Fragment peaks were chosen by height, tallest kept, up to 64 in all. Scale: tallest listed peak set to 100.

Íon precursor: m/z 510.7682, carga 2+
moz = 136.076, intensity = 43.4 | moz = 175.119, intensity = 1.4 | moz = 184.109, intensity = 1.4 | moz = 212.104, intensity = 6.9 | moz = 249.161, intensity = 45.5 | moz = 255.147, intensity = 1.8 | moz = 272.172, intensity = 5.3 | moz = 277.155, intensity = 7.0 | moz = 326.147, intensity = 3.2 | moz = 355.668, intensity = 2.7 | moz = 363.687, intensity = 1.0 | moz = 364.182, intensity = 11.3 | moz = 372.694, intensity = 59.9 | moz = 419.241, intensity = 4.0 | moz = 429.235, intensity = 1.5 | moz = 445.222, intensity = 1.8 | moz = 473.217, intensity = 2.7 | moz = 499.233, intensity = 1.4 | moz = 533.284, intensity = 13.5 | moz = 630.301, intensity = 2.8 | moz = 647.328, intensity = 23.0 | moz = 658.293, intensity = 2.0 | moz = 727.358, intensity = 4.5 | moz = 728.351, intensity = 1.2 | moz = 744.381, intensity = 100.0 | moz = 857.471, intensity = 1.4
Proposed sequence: YLPNNFPR
How sure: 0.99
Other possibilities: none
Modified residues: none
Monoisotopic mass: 1019.5189 Da
Matched intensity: 97%
Protein match: Dissimilatory sulfite reductase beta subunit (SAMN02745219_00873, A0A1M6DA33)
Location: 305-312
Precursor neutral mass: 1019.522 Da
Peptide ends: one end was not made by the enzyme
Order taken from the database: none
Matched peaks:
- imm(Y), 136.076
- y1, 175.119
- PN-CO internal, 184.109
- PN internal, 212.104
- a2, 249.161
- y2-NH3, 255.147
- y2, 272.172
- b2, 277.155
- PNN internal, 326.147
- y6-NH3++, 364.182
- y6++, 372.694
- y3, 419.241
- y7++, 429.235
- PNNF internal, 473.217
- y4, 533.284
- y5-NH3, 630.301
- y5, 647.328
- y6-NH3, 727.358
- y6, 744.381
- y7, 857.471

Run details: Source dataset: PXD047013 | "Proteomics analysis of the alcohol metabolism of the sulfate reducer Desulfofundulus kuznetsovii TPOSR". The origin of the sample is Desulfofundulus sp. TPOSR. Experimental condition: strain: TPOSR (DSM 110707); genome: GCF_011393055.1; material: cells; treatment: lactate (20 mM) as electron donor; time: mid-exponential phase. Digested with trypsin. Instrument: Orbitrap Exploris 480 (fragmentation by HCD).